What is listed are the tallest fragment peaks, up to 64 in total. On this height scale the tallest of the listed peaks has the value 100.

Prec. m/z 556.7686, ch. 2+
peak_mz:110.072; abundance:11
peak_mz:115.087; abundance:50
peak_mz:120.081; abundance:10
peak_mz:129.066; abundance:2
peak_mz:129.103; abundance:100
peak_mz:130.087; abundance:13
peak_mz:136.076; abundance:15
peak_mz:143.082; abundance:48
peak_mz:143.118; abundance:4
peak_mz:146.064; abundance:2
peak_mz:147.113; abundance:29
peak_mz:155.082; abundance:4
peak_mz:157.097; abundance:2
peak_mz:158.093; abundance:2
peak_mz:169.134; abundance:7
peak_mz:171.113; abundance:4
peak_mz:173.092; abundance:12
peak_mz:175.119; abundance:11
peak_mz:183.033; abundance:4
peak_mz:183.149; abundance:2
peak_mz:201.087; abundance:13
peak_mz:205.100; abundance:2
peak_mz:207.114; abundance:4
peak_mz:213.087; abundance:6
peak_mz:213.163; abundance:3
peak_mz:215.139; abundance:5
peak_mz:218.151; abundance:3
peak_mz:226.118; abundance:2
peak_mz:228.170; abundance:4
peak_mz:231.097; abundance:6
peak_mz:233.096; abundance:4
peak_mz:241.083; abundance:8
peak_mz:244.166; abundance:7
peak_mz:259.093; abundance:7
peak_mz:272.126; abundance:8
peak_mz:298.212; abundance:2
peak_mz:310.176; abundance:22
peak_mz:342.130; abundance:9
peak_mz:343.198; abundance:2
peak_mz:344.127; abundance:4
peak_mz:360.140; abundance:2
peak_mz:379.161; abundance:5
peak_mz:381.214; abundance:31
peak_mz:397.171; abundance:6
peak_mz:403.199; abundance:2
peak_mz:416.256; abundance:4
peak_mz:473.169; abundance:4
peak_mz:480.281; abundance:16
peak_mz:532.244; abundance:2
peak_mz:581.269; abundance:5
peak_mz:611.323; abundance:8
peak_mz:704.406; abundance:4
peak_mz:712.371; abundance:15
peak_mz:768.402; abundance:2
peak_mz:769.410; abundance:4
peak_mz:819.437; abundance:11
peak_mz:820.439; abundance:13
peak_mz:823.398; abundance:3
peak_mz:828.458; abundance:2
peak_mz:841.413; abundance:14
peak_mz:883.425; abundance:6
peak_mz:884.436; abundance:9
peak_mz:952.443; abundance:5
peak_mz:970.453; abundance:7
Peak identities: 147.113 [y1 +K]; 310.176 [y2 +Y]; 381.214 [y3 +A]; 480.281 [y4 +V]; 611.323 [y5 +M]; 712.371 [y6 +T]; 841.413 [y7 +E]; 970.453 [y8 +E]; 143.082 [b2 +AA]; 272.126 [b3 +E]; 129.103 [y1-H2O]; 130.087 [y1-NH3]; 823.398 [y7-H2O]; 952.443 [y8-H2O]; 115.087 [a2]; 143.118 [internal VA-CO]; 171.113 [internal VA]; 173.092 [internal AE-CO]; 201.087 [internal AE]; 205.100 [internal TM-CO]; 213.087 [internal ET-H2O]; 231.097 [internal ET]; 233.096 [internal TM]; 241.083 [internal EE-H2O]; 259.093 [internal EE]; 342.130 [internal EET-H2O]; 360.140 [internal EET]; 403.199 [internal TMVA]; 136.076 [immonium Y]
Likeliest peptide: AAEETMVAYK (prob. 99%)
Monoisotopic mass: 1111.5220 Da
Precursor mass error: +0.6 ppm
Matched intensity: 73%
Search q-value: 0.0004
Measured neutral mass: 1111.523 Da
Order taken from the database: none

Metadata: For digestion, trypsin was used. Source instrument: Q Exactive.